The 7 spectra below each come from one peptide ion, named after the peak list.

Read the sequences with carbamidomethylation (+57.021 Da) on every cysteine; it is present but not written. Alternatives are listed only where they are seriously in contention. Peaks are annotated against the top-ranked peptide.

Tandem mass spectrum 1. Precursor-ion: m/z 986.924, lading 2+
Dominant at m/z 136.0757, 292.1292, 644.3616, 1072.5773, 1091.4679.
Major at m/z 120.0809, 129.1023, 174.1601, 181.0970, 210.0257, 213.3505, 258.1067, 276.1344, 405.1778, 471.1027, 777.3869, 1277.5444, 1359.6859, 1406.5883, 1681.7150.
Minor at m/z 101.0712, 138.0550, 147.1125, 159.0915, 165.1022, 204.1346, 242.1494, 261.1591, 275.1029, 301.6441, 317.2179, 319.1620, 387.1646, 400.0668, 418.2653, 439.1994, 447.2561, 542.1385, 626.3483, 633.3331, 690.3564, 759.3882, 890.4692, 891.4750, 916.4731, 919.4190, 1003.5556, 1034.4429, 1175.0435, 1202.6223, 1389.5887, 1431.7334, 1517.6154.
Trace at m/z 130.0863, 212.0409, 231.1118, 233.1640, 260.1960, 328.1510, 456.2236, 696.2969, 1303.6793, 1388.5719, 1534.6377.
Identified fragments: 147.1125 -> y1 +K, 260.1960 -> y2 +L, 317.2179 -> y3 +G, 418.2653 -> y4 +T, 644.3616 -> y6 +PE, 759.3882 -> y7 +D, 919.4190 -> y8 +C, 1034.4429 -> y9 +D, 1091.4679 -> y10 +G, 1277.5444 -> y11 +W, 1406.5883 -> y12 +E, 1534.6377 -> y13 +Q, 1681.7150 -> y14 +F, 292.1292 -> b2 +YQ, 439.1994 -> b3 +F, 696.2969 -> b5 +QE, 129.1023 -> y1-18, 130.0863 -> y1-17, 626.3483 -> y6-18, 1388.5719 -> y12-18, 1517.6154 -> y13-17, 275.1029 -> b2-17, 258.1067 -> int(QE), 276.1344 -> int(QF), 328.1510 -> int(PET), 387.1646 -> int(FQE-18), 405.1778 -> int(FQE), 101.0712 -> Imm-Q, 120.0809 -> Imm-F, 136.0757 -> Imm-Y, 159.0915 -> Imm-W
Candidates, best first:
1. YQFQEWGDCDPETGLK (firm, 99%)
Modifications: only the fixed ones; Molecular formula: C87H121N21O30S; Residues whose order the peaks leave open: Y1-Q2, P11-E12

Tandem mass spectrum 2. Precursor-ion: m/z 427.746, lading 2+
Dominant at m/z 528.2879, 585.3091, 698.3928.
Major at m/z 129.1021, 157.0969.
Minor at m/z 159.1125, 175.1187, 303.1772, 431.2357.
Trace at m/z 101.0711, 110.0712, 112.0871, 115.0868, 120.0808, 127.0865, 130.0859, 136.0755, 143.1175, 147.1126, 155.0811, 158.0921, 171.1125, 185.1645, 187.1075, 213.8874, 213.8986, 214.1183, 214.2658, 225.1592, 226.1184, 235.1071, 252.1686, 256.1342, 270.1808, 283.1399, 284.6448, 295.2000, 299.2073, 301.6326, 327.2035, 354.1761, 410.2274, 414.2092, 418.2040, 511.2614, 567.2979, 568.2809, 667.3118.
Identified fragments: 175.1187 -> y1 +R, 303.1772 -> y3 +GA, 431.2357 -> y4 +Q, 528.2879 -> y5 +P, 585.3091 -> y6 +G, 698.3928 -> y7 +L, 157.0969 -> b2 +GV, 270.1808 -> b3 +L, 327.2035 -> b4 +G, 158.0921 -> y1-17, 414.2092 -> y4-17, 511.2614 -> y5-17, 256.1342 -> y5-17(2+), 568.2809 -> y6-17, 284.6448 -> y6-17(2+), 252.1686 -> b3-18, 129.1021 -> a2, 299.2073 -> a4, 127.0865 -> int(GP-28), 143.1175 -> int(LG-28), 155.0811 -> int(GP), 171.1125 -> int(LG), 226.1184 -> int(PQ), 283.1399 -> int(GPQ), 354.1761 -> int(PQGA), 101.0711 -> Imm-Q, 112.0871 -> Imm-R-17
Candidates, best first:
1. GVLGPQGAR (firm, 99%)
Modifications: none; Molecular formula: C36H63N13O11; Residues whose order the peaks leave open: G1-V2, G7-A8

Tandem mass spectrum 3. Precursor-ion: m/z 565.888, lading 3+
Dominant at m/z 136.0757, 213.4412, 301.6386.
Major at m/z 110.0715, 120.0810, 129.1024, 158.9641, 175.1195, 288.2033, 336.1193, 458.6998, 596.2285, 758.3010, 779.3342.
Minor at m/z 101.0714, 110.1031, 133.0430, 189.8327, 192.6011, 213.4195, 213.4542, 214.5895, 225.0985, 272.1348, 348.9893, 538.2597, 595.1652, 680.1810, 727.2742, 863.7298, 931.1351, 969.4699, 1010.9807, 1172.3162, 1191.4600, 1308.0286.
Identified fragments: 175.1195 -> y1 +R, 288.2033 -> y2 +L, 779.3342 -> y6, 458.6998 -> y7(2+) +H, 1191.4600 -> y9 +CD, 596.2285 -> y9(2+), 727.2742 -> y11(2+) +DF, 225.0985 -> b2-18, 101.0714 -> a1, 110.0715 -> Imm-H, 120.0810 -> Imm-F, 133.0430 -> Imm-C(cam)
Candidates, best first:
1. QNDFCDHSCDELR (firm, 99%)
Modifications: only the fixed ones; Molecular formula: C66H98N22O27S2; Organism: Xenopus laevis; Residues whose order the peaks leave open: Q1-N2, D3-F4, C5-D6, S8-E11

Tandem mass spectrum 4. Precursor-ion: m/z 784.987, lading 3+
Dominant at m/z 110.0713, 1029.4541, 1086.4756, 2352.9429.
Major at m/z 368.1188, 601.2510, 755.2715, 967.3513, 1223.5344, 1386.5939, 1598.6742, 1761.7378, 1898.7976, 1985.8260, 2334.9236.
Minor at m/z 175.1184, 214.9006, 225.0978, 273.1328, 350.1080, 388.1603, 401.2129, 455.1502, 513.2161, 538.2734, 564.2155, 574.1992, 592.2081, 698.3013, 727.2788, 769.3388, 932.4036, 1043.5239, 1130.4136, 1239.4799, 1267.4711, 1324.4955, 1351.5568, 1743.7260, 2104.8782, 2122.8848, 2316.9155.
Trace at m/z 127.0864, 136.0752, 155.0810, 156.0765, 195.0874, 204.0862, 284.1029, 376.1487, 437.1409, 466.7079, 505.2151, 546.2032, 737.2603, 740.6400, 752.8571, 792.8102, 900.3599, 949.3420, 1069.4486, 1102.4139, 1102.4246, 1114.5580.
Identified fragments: 175.1184 -> y1 +R, 401.2129 -> y3 +PE, 538.2734 -> y4 +H, 698.3013 -> y5 +C, 769.3388 -> y6 +A, 932.4036 -> y7 +Y, 466.7079 -> y7(2+), 1029.4541 -> y8 +P, 1086.4756 -> y9 +G, 1223.5344 -> y10 +H, 1386.5939 -> y11 +Y, 1598.6742 -> y13 +PD, 1761.7378 -> y14 +Y, 1898.7976 -> y15 +H, 1985.8260 -> y16 +S, 2122.8848 -> y17 +H, 368.1188 -> b3 +DDH, 455.1502 -> b4 +S, 592.2081 -> b5 +H, 755.2715 -> b6 +Y, 967.3513 -> b8 +PD, 1130.4136 -> b9 +Y, 1267.4711 -> b10 +H, 1324.4955 -> b11 +G, 792.8102 -> b13(2+) +PY, 1069.4486 -> y9-17, 1743.7260 -> y14-18, 2104.8782 -> y17-18, 350.1080 -> b3-18, 437.1409 -> b4-18, 574.1992 -> b5-18, 737.2603 -> b6-18, 949.3420 -> b8-18, 564.2155 -> a5, 727.2788 -> a6, 1102.4139 -> a9, 1239.4799 -> a10, 2352.9429 -> parent, 127.0864 -> int(GP-28), 155.0810 -> int(GP), 195.0874 -> int(HG), 225.0978 -> int(HS), 376.1487 -> int(YPD), 388.1603 -> int(SHY), 110.0713 -> Imm-H, 136.0752 -> Imm-Y
Candidates, best first:
1. DDHSHYPDYHGPYACHPER (firm, 99%)
Modifications: only the fixed ones; Molecular formula: C102H133N31O33S; Residues whose order the peaks leave open: P7-D8, P17-E18

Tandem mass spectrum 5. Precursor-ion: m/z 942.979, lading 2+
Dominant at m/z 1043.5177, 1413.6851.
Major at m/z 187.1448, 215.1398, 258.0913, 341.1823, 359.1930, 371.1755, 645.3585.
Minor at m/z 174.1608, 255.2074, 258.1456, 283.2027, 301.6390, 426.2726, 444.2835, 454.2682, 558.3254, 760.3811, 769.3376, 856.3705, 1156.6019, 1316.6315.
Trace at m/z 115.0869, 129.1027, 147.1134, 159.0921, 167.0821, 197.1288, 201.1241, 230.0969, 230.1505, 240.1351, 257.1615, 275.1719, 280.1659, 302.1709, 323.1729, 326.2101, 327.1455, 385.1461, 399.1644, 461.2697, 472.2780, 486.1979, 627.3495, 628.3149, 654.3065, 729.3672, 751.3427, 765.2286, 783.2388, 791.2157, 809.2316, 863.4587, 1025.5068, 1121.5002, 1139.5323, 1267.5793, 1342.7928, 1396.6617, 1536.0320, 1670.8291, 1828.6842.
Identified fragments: 147.1134 -> y1 +K, 275.1719 -> y2 +Q, 461.2697 -> y4 +SV, 558.3254 -> y5 +P, 645.3585 -> y6 +S, 760.3811 -> y7 +D, 1043.5177 -> y9 +PW, 1156.6019 -> y10 +L, 1316.6315 -> y11 +C, 1413.6851 -> y12 +P, 1670.8291 -> y15 +SGL, 215.1398 -> b2 +TI, 302.1709 -> b3 +S, 359.1930 -> b4 +G, 472.2780 -> b5 +L, 729.3672 -> b7 +PC, 129.1027 -> y1-18, 257.1615 -> y2-18, 258.1456 -> y2-17, 627.3495 -> y6-18, 1025.5068 -> y9-18, 1396.6617 -> y12-17, 197.1288 -> b2-18, 341.1823 -> b4-18, 454.2682 -> b5-18, 187.1448 -> a2, 444.2835 -> a5, 201.1241 -> int(IS), 230.0969 -> int(PC-28), 258.0913 -> int(PC), 371.1755 -> int(LPC), 399.1644 -> int(PWD), 486.1979 -> int(PWDS), 654.3065 -> int(PCLPW), 769.3376 -> int(PCLPWD), 159.0921 -> Imm-W
Candidates, best first:
1. TISGLPCLPWDSPSVQK (firm, 99%)
Modifications: only the fixed ones; Molecular formula: C84H133N21O26S; Residues whose order the peaks leave open: T1-I2, P9-W10, S14-V15

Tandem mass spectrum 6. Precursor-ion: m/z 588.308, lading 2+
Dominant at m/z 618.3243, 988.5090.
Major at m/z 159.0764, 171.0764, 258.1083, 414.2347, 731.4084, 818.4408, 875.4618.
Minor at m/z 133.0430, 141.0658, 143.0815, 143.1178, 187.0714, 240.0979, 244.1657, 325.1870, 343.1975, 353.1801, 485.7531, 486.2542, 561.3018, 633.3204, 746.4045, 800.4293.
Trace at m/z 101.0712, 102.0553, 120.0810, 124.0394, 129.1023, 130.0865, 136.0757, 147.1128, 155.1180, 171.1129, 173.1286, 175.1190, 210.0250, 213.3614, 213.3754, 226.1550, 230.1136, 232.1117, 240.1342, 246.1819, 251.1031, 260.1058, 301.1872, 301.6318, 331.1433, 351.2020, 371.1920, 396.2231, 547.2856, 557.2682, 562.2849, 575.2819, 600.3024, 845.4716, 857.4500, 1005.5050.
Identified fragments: 147.1128 -> y1 +K, 246.1819 -> y2 +V, 562.2849 -> y6, 633.3204 -> y7 +A, 746.4045 -> y8 +L, 845.4716 -> y9 +V, 1005.5050 -> y10 +C, 171.1129 -> b2 +AV, 331.1433 -> b3 +C, 129.1023 -> y1-18, 130.0865 -> y1-17, 343.1975 -> y3-18, 414.2347 -> y9-18(2+), 143.1178 -> a2, 133.0430 -> Imm-C(cam)
Candidates, best first:
1. AVCVLAGSGDVK (firm, 99%)
Modifications: only the fixed ones; Molecular formula: C49H86N14O17S; Residues whose order the peaks leave open: A1-V2, G7-D10

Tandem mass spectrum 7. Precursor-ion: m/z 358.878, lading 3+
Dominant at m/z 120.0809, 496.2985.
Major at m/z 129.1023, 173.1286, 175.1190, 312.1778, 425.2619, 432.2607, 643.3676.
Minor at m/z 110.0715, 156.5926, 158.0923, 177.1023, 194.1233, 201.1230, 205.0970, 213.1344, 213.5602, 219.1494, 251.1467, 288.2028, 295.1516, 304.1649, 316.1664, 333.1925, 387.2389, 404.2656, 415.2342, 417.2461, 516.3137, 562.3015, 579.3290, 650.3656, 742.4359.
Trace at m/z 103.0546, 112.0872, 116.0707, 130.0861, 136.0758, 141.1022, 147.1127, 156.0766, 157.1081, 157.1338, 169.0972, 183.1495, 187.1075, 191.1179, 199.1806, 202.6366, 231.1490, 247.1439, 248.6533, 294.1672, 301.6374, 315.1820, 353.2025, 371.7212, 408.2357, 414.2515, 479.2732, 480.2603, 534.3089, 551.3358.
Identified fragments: 175.1190 -> y1 +R, 312.1778 -> y2 +H, 156.5926 -> y2(2+), 425.2619 -> y3 +L, 213.1344 -> y3(2+), 496.2985 -> y4 +A, 248.6533 -> y4(2+), 643.3676 -> y5 +F, 742.4359 -> y6 +V, 371.7212 -> y6(2+), 333.1925 -> b3 +KGF, 432.2607 -> b4 +V, 579.3290 -> b5 +F, 650.3656 -> b6 +A, 157.1081 -> y1-18, 158.0923 -> y1-17, 294.1672 -> y2-18, 295.1516 -> y2-17, 408.2357 -> y3-17, 479.2732 -> y4-17, 169.0972 -> b2-17, 315.1820 -> b3-18, 316.1664 -> b3-17, 414.2515 -> b4-18, 415.2342 -> b4-17, 562.3015 -> b5-17, 404.2656 -> a4, 551.3358 -> a5, 353.2025 -> parent-17(3+), 177.1023 -> int(GF-28), 205.0970 -> int(GF), 219.1494 -> int(FV-28), 247.1439 -> int(FV), 304.1649 -> int(GFV), 110.0715 -> Imm-H, 112.0872 -> Imm-R-17, 120.0809 -> Imm-F
Candidates, best first:
1. KGFVFALHR (firm, 99%)
Modifications: none; Molecular formula: C52H79N15O10; Organism: Xenopus laevis; Residues whose order the peaks leave open: K1-F3

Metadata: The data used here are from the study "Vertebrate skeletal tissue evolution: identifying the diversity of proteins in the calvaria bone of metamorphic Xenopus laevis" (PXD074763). This sample is of Xenopus laevis origin. The proteins underwent trypsin digestion. Mass spectrometer used: Q Exactive HF-X. Peaks come from MaxQuant's processed lists, in which most multiply charged fragments are given as 1+.